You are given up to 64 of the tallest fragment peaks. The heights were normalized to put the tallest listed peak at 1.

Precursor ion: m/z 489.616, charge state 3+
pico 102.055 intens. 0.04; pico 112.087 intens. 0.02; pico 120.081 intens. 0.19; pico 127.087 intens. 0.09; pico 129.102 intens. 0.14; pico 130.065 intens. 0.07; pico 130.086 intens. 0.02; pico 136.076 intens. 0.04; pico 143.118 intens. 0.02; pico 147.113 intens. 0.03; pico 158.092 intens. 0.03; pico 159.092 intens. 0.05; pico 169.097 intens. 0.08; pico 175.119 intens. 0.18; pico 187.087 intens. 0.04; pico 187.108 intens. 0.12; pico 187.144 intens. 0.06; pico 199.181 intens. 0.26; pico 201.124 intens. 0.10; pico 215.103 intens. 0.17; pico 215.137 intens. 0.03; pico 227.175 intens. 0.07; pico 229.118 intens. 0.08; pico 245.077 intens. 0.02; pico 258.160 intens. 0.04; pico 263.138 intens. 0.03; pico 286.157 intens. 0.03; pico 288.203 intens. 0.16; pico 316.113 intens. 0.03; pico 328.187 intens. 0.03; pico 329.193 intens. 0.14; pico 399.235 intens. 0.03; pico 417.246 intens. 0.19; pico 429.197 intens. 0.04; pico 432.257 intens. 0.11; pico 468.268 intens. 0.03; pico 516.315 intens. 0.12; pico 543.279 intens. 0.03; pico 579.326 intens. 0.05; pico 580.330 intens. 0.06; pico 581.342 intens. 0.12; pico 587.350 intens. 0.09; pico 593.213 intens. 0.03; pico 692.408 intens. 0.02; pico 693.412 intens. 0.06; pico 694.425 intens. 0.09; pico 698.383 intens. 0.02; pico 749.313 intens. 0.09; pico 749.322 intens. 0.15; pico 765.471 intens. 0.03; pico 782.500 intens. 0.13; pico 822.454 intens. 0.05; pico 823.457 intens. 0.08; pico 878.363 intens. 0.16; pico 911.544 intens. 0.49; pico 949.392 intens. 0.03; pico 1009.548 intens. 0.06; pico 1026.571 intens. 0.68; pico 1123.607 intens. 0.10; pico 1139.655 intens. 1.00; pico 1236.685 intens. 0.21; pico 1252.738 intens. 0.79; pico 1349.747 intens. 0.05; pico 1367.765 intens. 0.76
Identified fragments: {"102.055": "Imm-E", "112.087": "Imm-R-17", "158.092": "y1-17", "175.119": "y1", "187.108": "a2", "199.181": "internal IL-28", "201.124": "internal DI-28", "215.103": "b2", "227.175": "internal IL", "229.118": "internal DI", "245.077": "internal DE", "316.113": "internal DEA", "328.187": "b3", "329.193": "y3", "429.197": "internal LDEA", "468.268": "y4-17", "765.471": "y7-17", "782.500": "y7", "911.544": "y8", "1009.548": "y9-17", "1026.571": "y9", "1139.655": "y10", "1252.738": "y11", "1349.747": "y12-18", "1367.765": "y12"}
Suggested sequence: VDILDEALLRPGR
Confidence: 0.99
Not ruled out: none in contention
Explained intensity: 64%
Bonds covered: 8 of 12
Source protein: Proteasome regulatory ATPase subunit 6 (Tb10.6k15.0580, Q38A02)
Position in protein: 300-312
Species: Trypanosoma brucei

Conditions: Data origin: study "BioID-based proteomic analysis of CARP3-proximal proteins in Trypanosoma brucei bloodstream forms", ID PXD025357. The sample is from Trypanosoma brucei. Digestion was done with trypsin. What were the spectra measured on? Q Exactive. Note that fragments of known charge are reported as if singly charged.